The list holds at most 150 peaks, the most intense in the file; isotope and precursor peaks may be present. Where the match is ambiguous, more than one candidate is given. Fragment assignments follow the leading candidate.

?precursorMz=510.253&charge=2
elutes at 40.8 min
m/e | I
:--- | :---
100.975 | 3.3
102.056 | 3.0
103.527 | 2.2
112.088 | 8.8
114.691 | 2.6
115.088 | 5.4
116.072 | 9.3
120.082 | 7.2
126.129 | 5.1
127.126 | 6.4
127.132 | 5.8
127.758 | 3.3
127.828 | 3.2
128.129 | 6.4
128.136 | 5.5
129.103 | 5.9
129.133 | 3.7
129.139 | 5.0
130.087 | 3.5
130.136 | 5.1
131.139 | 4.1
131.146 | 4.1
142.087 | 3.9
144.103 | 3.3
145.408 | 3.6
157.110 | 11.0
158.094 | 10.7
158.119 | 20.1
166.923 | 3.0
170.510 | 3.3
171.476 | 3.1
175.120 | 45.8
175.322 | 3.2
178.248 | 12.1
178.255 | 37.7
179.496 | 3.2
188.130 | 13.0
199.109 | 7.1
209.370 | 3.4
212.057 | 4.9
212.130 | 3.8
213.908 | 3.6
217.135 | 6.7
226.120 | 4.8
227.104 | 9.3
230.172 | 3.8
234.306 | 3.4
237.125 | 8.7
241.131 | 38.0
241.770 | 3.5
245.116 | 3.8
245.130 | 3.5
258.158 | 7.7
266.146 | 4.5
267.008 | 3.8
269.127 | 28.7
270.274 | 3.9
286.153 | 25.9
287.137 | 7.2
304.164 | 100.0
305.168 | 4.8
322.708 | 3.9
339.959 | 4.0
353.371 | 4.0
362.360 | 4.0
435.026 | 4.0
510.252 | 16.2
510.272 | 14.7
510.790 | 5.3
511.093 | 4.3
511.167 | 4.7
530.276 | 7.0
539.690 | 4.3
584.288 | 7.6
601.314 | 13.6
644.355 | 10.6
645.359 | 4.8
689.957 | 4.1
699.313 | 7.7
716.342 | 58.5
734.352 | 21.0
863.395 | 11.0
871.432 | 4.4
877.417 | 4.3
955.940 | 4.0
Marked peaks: 175.12 [y1 +R], 304.16 [y2 +E], 734.35 [y6], 863.40 [y7 +E], 286.15 [b2 +RE], 530.28 [b4 +PF], 601.31 [b5 +A], 716.34 [b6 +D], 157.11 [y1-H2O], 158.09 [y1-NH3], 287.14 [y2-NH3], 269.13 [b2-NH3], 584.29 [b5-NH3], 699.31 [b6-NH3], 258.16 [a2], 510.25 [parent^2], 199.11 [internal EP-CO], 217.14 [internal PF-CO], 227.10 [internal EP], 245.13 [internal PF], 102.06 [immonium E], 112.09 [immonium R-NH3], 120.08 [immonium F], 126.13 [tag reporter], 127.13 [tag reporter], 127.13 [tag reporter], 128.13 [tag reporter], 128.14 [tag reporter], 129.13 [tag reporter], 129.14 [tag reporter], 130.14 [tag reporter], 131.14 [tag reporter], 131.15 [tag reporter], 305.17 [y2 13C]
Rank 1: REPFADER 99%
Mods: none; Formula: C43H66N14O15; Intensity explained: 59%; Backbone bonds with an ion: 6 of 7; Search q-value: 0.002; Protein: dTDP-4-dehydrorhamnose 3,5-epimerase (Dhaf_4171, B8FTT7); Position in protein: 16-23

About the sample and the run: Species: Desulfitobacterium hafniense DCB-2. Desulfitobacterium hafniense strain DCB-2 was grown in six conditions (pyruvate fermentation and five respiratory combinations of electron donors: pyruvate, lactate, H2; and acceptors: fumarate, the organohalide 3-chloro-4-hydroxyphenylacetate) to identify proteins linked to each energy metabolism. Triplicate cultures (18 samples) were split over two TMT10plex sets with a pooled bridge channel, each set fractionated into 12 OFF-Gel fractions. Sample details: strain: DCB-2; material: cells; extract: OFF-Gel peptide fraction; fraction: 02. enzyme=trypsin. Spectra were acquired by HCD fragmentation; the instrument was Orbitrap Fusion Lumos.